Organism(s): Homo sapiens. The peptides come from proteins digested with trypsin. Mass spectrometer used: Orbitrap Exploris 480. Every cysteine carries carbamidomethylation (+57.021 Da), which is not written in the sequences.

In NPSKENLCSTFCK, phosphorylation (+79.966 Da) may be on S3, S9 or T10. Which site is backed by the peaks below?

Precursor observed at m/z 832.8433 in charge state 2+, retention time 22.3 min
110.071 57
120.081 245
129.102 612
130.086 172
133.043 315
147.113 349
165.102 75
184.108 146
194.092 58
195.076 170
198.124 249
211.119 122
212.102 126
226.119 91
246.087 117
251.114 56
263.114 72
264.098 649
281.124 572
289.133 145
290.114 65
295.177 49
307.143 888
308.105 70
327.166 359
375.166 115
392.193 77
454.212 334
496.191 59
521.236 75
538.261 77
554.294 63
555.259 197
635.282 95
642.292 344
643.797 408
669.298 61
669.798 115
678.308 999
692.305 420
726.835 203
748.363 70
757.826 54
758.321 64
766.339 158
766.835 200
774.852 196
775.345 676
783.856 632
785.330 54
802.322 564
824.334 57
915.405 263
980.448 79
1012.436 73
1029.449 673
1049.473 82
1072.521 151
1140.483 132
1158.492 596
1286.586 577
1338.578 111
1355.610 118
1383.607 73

The assignment to S3 agrees with y8 at 1029.449, y9 at 1158.492 and y10 at 1286.586, while the assignment to S9 does not. The modification must be on S3, not on T10, to fit y8 at 1029.449, y9 at 1158.492 and y10 at 1286.586. Answer: S3 (NPS[+79.9663]KENLCSTFCK).

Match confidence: 0.99
Peaks accounted for: 120.081 is imm. F; 129.102 is y1-18; 130.086 is y1-17; 133.043 is imm. C(cam); 147.113 is y1; 184.108 is a2; 194.092 is b2-18; 195.076 is b2-17; 212.102 is b2; 281.124 is b3-98; 289.133 is y2-18; 290.114 is y2-17; 307.143 is y2; 308.105 is int FC; 454.212 is y3; 538.261 is b5-98; 555.259 is y4; 635.282 is y10-17^2+; 642.292 is y5; 643.797 is y10^2+; 678.308 is y11-98^2+; 726.835 is y12-98^2+; 783.856 is precursor-98^2+; 802.322 is y6; 824.334 is precursor-17^2+; 915.405 is y7; 1029.449 is y8; 1140.483 is y9-18; 1158.492 is y9; 1286.586 is y10; 1355.610 is y11-98